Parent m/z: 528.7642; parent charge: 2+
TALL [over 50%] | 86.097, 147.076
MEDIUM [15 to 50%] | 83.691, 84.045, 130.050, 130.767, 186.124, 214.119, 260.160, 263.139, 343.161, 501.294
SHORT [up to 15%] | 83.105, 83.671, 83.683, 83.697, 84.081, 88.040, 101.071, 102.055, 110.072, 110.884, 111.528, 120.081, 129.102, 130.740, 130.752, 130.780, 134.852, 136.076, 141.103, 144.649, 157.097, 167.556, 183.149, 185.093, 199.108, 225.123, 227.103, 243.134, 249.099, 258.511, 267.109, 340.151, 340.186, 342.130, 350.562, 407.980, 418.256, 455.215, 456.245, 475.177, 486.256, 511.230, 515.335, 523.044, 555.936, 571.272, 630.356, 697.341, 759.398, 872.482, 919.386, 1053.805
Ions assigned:
m/z 147.076: y1
m/z 86.097: imm. L/I
m/z 130.050: y1-NH3
m/z 186.124: a2
m/z 214.119: b2
m/z 343.161: b3
m/z 84.045: imm. E-H2O
m/z 260.160: y2
m/z 227.103: internal PE
m/z 342.130: internal DPE
m/z 102.055: imm. E
m/z 340.186: internal PEI
m/z 571.272: b5
m/z 101.071: imm. Q
m/z 456.245: b4
m/z 243.134: y2-NH3
m/z 455.215: internal EIDP
m/z 697.341: y6-NH3
m/z 486.256: y4
m/z 199.108: internal PE-CO
m/z 88.040: imm. D
Ranked matches: {"NVEIDPEIQ": "probable"}
Molecular formula: C45H73N11O18
Calculated monoisotopic mass: 1055.5135 Da
Precursor error: +0.3 ppm
Matched intensity: 57%

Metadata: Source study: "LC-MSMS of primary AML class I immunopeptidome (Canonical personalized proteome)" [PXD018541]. organism=Homo sapiens. Conditions of this sample: material: leukemic blasts; clinical group: acute myeloid leukemia; extract: MHC class I peptides. The analysis was done without digesting the sample with a protease. MS instrument: Q Exactive HF.